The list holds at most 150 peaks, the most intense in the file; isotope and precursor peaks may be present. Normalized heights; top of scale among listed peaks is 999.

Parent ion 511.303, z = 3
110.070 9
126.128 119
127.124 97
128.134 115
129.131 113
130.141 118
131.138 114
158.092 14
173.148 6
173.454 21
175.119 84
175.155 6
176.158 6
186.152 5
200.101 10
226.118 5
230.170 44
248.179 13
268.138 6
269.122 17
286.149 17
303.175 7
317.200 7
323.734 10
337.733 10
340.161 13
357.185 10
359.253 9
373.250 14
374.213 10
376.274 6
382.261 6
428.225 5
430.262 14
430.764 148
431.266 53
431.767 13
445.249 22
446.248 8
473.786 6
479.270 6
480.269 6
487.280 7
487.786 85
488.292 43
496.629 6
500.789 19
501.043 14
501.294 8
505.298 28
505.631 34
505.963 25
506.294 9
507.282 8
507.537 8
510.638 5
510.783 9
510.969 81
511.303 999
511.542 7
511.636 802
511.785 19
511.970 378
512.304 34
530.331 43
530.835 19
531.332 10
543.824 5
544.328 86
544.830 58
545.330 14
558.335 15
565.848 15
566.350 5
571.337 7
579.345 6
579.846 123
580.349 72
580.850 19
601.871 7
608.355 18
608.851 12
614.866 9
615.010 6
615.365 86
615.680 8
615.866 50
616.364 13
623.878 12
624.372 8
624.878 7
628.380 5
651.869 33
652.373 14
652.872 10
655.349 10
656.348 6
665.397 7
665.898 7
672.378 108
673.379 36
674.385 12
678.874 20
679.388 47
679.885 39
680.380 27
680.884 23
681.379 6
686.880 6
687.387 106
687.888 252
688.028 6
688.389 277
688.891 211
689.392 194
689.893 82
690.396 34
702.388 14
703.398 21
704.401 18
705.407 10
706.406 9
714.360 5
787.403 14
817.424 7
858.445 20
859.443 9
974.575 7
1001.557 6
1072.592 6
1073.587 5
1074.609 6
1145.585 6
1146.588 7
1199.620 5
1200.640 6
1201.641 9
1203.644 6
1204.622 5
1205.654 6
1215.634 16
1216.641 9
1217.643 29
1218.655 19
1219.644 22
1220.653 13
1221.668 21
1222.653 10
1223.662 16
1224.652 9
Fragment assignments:
| m/z | ion |
|---|---|
| 511.30 | precursor(3+) |
| 511.64 | precursor(3+)+i |
| 511.97 | precursor(3+)+2i |
| 430.76 | b(4)(2+) |
| 579.85 | b(7)(2+) |
| 126.13 | tag reporter |
| 130.14 | tag reporter |
| 128.13 | tag reporter |
| 131.14 | tag reporter |
| 129.13 | tag reporter |
| 672.38 | y(6) |
| 127.12 | tag reporter |
| 544.33 | b(6)(2+) |
| 615.37 | b(8)(2+) |
| 487.79 | b(5)(2+) |
| 175.12 | y(1) |
| 580.35 | b(7)(2+)+i |
| 544.83 | b(6)(2+)+i |
| 431.27 | b(4)(2+)+i |
| 615.87 | b(8)(2+)+i |
| 679.39 | b(9)(2+) |
| 230.17 | whole tag |
| 488.29 | b(5)(2+)+i |
| 679.89 | b(9)(2+)+i |
| 673.38 | y(6)+i |
| 512.30 | precursor(3+)+3i |
| 505.63 | precursor-NH3(3+) |
| 505.30 | precursor-H2O(3+) |
| 505.96 | precursor-NH3(3+)+i |
| 445.25 | y(4) |
| 858.45 | y(8) |
| 580.85 | b(7)(2+)+2i |
| 608.36 | y(9)(2+) |
| 286.15 | y(2)-NH3 |
| 558.34 | y(5) |
| 158.09 | y(1)-NH3 |
| 373.25 | b(3)(2+) |
| 787.40 | y(7) |
| 545.33 | b(6)(2+)+2i |
| 431.77 | b(4)(2+)+2i |
| 616.36 | b(8)(2+)+2i |
| 608.85 | y(9)(2+)+i |
| 674.39 | y(6)+2i |
| 200.10 | internal AQ |
| 655.35 | y(6)-NH3 |
| 337.73 | b(2)(2+) |
| 374.21 | y(3) |
| 357.19 | y(3)-NH3 |
| 506.29 | precursor-NH3(3+)+2i |
| 859.44 | y(8)+i |
| 317.20 | b(1) |
| 571.34 | b(7)-NH3(2+) |
| 303.18 | y(2) |
| 479.27 | b(5)-NH3(2+) |
| 656.35 | y(6)-NH3+i |
| 428.23 | y(4)-NH3 |
What it could be:
1. [TMT6plex]-SK[TMT6plex]ADNLAAQR (prob. 99%)
Formula: C59[13C]8H116N18[15N]2O20 | Explained intensity: 67% | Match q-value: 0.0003 | Neutral mass: 1530.887 Da | Order not shown by the fragments: none

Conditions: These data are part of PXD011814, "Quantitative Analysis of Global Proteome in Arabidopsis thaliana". The material is from Arabidopsis thaliana. Quantitative proteomics of Arabidopsis thaliana seedlings comparing the gr1 mutant with wild type. Samples were TMT 6-plex labelled, pooled and fractionated by high pH reverse-phase HPLC, so each run is one fraction of the mixed sample. Sample details: material: seedling. enzyme=trypsin. The instrument in this experiment was Q Exactive; ions were fragmented by HCD.